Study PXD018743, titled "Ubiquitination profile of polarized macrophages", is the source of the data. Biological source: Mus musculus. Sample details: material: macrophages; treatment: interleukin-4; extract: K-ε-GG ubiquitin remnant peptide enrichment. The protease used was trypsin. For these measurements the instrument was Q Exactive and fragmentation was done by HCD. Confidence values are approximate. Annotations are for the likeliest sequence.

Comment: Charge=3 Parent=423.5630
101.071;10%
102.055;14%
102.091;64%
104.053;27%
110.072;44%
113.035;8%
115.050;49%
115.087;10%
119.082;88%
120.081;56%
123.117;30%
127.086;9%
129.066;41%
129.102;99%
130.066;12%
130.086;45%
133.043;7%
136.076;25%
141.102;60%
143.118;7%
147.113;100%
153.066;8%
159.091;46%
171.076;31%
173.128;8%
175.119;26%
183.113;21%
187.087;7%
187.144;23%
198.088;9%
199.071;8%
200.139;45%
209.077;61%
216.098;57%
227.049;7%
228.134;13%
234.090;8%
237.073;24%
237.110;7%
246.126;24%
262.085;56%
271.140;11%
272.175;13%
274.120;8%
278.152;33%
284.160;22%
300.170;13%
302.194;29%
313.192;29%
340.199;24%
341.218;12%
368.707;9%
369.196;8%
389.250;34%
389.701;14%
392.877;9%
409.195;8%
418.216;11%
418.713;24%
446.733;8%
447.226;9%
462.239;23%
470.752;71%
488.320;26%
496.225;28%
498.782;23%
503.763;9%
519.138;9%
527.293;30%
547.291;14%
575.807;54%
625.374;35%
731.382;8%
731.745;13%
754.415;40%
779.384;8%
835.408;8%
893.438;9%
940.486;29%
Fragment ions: 147.113 [y1 +K], 389.250 [y2 +K[+114.0429]], 488.320 [y3 +V], 625.374 [y4 +H], 313.192 [y4 2+], 754.415 [y5 +E], 940.486 [y6 +W], 470.752 [y6 2+], 527.293 [y7 2+ +L], 216.098 [b2 +TN], 129.102 [y1-H2O], 130.086 [y1-NH3], 368.707 [y5-H2O 2+], 369.196 [y5-NH3 2+], 462.239 [y6-NH3 2+], 575.807 [y8-NH3 2+], 198.088 [b2-H2O], 199.071 [b2-NH3], 102.055 [E immonium], 110.072 [H immonium], 159.091 [W immonium]
Best candidate: TNLWEHVK[+114.0429]K - 99%
Modifications: a diglycine remnant of ubiquitin on K8 | Precursor error: -0.1 ppm | Bonds covered: 7 of 8 | Observed mass: 1267.667 Da | Specificity: one end was not made by the enzyme | Order not fixed by the main ion series: T1-N2